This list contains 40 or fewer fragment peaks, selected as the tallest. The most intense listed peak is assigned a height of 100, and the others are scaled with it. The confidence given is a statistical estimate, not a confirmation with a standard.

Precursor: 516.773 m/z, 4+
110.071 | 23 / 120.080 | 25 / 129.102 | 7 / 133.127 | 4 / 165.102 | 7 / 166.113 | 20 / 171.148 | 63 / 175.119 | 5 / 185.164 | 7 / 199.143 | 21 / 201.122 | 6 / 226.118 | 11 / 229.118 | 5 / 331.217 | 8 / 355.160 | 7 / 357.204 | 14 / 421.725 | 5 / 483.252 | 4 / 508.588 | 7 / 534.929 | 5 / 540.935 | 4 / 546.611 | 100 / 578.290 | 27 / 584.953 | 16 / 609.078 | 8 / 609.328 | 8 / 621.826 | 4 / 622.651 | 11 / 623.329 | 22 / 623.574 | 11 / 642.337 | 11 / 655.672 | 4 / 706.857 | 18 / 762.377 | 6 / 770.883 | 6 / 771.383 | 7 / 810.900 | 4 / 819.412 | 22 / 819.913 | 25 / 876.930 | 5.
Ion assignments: 166.113 is y2++; 171.148 is a2+; 175.119 is y1+; 199.143 is b2+; 201.122 is int. ID-CO; 226.118 is int. PQ; 229.118 is int. ID; 331.217 is y2+; 355.160 is int. PQE; 357.204 is y6++; 421.725 is y7++; 483.252 is int. PQEK; 546.611 is y14+++; 578.290 is y10++; 584.953 is y15+++; 622.651 is y16+++; 642.337 is y11++; 655.672 is y17+++; 706.857 is y12++; 762.377 is y13-NH3++; 770.883 is y13++; 771.383 is y13++ M+1; 810.900 is y14-NH3++; 819.412 is y14++; 819.913 is y14++ M+1; 876.930 is y15++
Candidate sequences:
1. VVIDPQEKPSEEPLGDRR (99%)
Chemical formula: C88H146N26O31 | Calculated monoisotopic mass: 2063.0647 Da | Bond coverage: 12 of 17 | Order not fixed by the main ion series: P9-E11, P13-D16

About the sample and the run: In terms of species, the sample is from Homo sapiens. Sample details: extract: whole proteome; method: triplex SILAC (light/medium/heavy), basic reversed-phase fractionation, Q Exactive; silac mix: light lenalidomide 1 uM, medium lenalidomide 10 uM, heavy DMSO; fraction: 14. The enzyme used for digestion was trypsin. Fragmentation type: HCD.